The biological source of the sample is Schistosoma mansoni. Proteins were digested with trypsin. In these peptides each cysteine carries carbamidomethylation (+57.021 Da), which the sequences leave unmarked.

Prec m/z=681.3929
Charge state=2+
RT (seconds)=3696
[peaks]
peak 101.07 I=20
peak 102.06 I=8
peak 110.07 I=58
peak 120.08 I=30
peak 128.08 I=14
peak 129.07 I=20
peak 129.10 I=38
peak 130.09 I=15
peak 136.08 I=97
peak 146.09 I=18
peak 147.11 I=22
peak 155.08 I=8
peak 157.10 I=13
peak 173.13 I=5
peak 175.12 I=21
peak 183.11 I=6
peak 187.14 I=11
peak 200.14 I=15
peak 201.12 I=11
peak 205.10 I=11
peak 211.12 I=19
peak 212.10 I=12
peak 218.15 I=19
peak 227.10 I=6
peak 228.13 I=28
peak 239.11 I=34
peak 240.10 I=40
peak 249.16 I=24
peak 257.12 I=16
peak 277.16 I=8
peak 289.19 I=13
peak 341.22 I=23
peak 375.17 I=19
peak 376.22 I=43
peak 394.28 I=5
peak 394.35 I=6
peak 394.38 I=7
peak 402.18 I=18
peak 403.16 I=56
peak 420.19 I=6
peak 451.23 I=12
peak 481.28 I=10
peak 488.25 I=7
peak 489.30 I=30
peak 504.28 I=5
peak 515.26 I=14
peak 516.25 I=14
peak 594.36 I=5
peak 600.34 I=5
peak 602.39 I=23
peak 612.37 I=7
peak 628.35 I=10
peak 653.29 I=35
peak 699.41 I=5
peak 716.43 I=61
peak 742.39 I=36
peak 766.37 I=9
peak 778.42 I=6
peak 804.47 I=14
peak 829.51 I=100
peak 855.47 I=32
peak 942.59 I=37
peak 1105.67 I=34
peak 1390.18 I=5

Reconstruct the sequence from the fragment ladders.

Precursor at m/z 681.3929 and 2+, hence neutral mass 1360.771 Da.

With water plus a proton (19.018) as the starting point, the y ladder from the C-terminus reads:
y1 147.11: +128.09 = K
y2 218.15: +71.04 = A
y3 289.19: +71.04 = A
y4 376.22: +87.03 = S
y5 489.30: +113.08 = L/I
y6 602.39: +113.09 = L/I
y7 716.43: +114.04 = N
y8 829.51: +113.08 = L/I
y9 942.59: +113.08 = L/I
y10 1105.67: +163.08 = Y
Taking the last y ion from MH+ leaves 256.11 = maybe Q + Q

Take a proton (1.007) as the start and read the b series from the N-terminus:
b2 257.12: +256.11 = maybe Q + Q
b3 420.19: +163.07 = Y

These singly charged ions give only part of the sequence: <gap 256.11>YLLNLLSAAK. Leu and Ile weigh the same, so both are written L.

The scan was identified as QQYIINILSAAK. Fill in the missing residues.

256.11: QQ, 256.117 by calculation
The peptide's calculated mass is 1360.771 Da.

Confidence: high, 99%
Identified fragments: y8 at 829.51, Imm-Y at 136.08, y7 at 716.43, b3-NH3 at 403.16, y4 at 376.22, b2-NH3 at 240.10, y1-H2O at 129.10, y9 at 942.59, b6-H2O at 742.39, b2-H2O at 239.11, y10 at 1105.67, b7-H2O at 855.47, y5 at 489.30, internal-IN at 228.13, internal-YI-CO at 249.16, internal-IIN at 341.22, y6 at 602.39, y1 at 147.11, a1 at 101.07, y2 at 218.15, b3-H2O at 402.18, b2 at 257.12, y2-H2O at 200.14, y1-NH3 at 130.09, b4-NH3 at 516.25, b4-H2O at 515.26, y3 at 289.19, y2-NH3 at 201.12, b5-H2O at 628.35, internal-YI at 277.16, b3 at 420.19, internal-YIIN at 504.28, y7-NH3 at 699.41